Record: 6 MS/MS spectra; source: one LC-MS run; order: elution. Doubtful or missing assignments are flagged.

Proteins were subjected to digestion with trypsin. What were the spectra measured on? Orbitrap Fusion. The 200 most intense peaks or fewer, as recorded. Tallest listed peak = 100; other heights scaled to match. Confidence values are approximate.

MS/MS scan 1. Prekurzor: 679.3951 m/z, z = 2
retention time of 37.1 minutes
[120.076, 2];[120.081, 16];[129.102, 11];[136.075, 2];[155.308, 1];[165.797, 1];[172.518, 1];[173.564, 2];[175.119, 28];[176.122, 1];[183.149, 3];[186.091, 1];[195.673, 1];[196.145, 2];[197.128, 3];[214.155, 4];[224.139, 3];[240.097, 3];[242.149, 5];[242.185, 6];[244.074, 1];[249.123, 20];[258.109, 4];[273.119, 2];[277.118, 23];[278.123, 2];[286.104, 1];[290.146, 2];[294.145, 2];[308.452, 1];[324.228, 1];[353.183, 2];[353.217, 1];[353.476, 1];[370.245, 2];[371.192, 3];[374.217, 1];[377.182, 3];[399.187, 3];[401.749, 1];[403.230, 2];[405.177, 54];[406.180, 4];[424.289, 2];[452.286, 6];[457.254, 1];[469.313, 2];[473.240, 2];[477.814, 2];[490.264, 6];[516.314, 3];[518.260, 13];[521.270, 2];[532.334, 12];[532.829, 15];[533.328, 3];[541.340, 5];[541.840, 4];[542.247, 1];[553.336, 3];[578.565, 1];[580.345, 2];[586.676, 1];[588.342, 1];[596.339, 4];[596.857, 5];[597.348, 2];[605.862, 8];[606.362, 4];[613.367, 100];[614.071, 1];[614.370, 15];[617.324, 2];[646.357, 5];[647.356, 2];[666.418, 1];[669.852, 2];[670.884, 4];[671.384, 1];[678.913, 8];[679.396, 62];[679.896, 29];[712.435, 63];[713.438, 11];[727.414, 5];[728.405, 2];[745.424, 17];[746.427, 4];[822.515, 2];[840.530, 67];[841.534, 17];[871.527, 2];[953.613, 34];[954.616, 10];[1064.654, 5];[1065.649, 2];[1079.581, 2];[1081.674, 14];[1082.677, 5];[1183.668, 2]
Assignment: no confident match
Precursor neutral mass: 1356.776 Da

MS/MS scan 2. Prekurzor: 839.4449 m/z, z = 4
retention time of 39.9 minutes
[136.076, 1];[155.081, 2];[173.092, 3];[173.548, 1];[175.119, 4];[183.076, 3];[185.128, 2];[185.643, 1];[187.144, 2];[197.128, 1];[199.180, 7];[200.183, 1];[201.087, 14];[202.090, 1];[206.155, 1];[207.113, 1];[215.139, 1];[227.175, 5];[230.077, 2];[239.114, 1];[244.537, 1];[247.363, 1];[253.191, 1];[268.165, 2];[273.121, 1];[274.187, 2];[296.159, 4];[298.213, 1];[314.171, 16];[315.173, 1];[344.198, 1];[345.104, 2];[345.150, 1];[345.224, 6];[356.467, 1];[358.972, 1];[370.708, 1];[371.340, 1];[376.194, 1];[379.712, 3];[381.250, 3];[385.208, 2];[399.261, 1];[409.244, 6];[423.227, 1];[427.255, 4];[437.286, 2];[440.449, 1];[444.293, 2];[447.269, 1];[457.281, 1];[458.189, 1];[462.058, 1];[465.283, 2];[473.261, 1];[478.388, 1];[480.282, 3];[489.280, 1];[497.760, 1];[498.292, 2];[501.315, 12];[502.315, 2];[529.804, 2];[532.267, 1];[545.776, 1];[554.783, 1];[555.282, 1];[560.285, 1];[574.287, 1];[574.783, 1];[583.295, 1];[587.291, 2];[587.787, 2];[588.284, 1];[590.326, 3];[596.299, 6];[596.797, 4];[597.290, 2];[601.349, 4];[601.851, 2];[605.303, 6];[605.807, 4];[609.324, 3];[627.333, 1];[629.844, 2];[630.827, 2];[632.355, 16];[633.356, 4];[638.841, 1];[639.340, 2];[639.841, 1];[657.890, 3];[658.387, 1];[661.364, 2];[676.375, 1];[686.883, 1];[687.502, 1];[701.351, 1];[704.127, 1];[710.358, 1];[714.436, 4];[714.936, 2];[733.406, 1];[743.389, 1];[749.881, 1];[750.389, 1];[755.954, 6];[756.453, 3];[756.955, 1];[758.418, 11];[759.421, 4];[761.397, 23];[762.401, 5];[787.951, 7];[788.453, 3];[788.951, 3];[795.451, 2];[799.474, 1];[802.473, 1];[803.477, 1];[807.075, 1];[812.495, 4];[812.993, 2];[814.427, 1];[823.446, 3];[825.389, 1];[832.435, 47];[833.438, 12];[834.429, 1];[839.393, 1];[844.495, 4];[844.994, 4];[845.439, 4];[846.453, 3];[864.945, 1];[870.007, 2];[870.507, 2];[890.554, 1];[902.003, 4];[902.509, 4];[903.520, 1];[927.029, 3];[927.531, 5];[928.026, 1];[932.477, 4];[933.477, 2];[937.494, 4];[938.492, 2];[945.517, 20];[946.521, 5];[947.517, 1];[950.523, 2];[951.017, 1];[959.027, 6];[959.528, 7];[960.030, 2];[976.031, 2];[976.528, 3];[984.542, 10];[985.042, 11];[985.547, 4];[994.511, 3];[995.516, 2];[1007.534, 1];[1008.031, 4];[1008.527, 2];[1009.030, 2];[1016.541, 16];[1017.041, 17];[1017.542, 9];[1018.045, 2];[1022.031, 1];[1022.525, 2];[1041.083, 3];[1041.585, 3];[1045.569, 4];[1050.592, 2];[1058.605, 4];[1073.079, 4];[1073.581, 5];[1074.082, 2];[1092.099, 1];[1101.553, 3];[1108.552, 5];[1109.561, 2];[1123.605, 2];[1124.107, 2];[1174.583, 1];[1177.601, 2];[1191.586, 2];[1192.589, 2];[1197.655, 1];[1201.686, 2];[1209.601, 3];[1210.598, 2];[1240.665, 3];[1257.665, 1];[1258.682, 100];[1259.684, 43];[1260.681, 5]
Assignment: unidentified
Precursor neutral mass: 3353.750 Da

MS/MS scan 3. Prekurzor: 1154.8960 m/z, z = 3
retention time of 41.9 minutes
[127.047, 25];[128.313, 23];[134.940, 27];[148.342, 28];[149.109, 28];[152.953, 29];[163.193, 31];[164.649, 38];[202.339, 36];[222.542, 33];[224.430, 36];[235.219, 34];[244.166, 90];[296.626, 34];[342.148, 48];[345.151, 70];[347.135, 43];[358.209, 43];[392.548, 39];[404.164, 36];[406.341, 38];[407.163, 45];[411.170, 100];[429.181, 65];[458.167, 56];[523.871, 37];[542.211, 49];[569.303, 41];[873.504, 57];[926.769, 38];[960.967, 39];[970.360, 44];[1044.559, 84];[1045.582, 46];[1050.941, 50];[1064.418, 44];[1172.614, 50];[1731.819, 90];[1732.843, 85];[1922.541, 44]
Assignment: none found
Precursor neutral mass: 3461.666 Da

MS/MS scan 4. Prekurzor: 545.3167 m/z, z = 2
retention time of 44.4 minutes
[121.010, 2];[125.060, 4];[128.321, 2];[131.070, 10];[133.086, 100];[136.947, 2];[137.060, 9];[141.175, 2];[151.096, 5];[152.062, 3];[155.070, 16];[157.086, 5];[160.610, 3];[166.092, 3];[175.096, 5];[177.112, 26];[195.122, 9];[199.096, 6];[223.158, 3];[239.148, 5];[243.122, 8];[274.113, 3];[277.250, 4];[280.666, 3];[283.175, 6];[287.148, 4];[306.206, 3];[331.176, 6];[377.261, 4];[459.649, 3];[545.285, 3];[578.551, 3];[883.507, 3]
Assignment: no reliable match
Precursor neutral mass: 1088.619 Da

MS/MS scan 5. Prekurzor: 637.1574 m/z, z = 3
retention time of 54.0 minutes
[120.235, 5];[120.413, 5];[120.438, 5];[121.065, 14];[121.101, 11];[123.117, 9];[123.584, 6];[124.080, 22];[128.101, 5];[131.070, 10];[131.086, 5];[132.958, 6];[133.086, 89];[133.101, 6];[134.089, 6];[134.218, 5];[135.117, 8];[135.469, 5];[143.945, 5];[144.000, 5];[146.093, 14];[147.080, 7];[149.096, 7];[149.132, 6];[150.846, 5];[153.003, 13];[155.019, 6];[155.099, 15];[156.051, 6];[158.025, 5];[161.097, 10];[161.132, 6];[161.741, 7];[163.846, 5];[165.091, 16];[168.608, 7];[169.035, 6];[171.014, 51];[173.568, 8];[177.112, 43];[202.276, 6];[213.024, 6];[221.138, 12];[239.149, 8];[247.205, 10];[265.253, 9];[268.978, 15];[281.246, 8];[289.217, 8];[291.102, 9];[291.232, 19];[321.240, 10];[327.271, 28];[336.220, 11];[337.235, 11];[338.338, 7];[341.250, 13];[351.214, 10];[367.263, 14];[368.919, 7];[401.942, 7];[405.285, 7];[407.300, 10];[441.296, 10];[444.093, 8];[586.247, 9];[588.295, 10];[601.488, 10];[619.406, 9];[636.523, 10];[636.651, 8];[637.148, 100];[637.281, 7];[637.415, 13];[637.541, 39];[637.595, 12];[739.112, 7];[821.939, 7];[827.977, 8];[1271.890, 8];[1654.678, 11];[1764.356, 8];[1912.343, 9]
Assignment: not identified
Precursor neutral mass: 1908.450 Da

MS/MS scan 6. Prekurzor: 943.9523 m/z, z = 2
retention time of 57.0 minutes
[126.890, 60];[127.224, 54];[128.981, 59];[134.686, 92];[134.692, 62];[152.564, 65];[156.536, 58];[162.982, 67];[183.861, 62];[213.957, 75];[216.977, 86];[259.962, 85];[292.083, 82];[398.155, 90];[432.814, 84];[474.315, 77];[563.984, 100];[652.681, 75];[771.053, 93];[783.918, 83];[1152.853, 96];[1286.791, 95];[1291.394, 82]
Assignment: MC[Carbamidomethyl]WELRTSTIVMMTK
Confidence: 0.25
Precursor neutral mass: 1885.890 Da
Matched peaks: 292.083 = b2